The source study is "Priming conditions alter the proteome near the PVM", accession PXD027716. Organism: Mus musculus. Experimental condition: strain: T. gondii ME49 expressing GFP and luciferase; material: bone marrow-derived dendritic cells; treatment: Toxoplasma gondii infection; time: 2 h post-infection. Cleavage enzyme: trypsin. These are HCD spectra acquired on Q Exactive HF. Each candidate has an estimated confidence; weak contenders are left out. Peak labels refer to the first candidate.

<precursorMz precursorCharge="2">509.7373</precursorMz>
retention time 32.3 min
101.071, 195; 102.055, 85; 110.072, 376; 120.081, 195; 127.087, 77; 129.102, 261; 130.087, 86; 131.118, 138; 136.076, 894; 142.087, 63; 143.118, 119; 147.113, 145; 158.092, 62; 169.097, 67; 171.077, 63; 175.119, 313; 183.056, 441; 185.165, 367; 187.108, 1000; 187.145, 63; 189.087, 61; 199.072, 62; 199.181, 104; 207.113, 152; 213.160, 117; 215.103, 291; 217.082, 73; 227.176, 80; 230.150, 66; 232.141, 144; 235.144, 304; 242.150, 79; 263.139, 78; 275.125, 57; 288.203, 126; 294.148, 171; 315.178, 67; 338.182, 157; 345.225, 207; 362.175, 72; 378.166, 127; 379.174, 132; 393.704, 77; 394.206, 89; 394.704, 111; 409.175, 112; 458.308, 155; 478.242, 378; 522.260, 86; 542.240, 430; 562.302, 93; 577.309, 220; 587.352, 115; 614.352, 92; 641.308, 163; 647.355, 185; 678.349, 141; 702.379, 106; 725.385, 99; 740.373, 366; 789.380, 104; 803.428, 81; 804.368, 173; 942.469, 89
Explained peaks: y1 +R = 175.119, y3 +GM[+15.9949] = 379.174, y4 +Y = 542.240, y5 +V = 641.308, y6 +Y = 804.368, b2 +DV = 215.103, b3 +Y = 378.166, y1-NH3 = 158.092, y3-CH4SO = 315.178, y4-CH4SO = 478.242, y5-CH4SO = 577.309, y6-CH4SO = 740.373, a2 = 187.108, Y immonium = 136.076
Sequence: DVYVYGM[+15.9949]R (0.99)
Chemical formula: C45H67N11O14S; Precursor error: +1.1 ppm; Matched intensity: 41%; Bonds covered: 5 of 7; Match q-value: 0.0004; Source protein: Polyunsaturated fatty acid 5-lipoxygenase (Alox5, P48999); Protein positions: 512-519; Measured neutral mass: 1017.460 Da; Order not fixed by the main ion series: D1-V2, G6-M7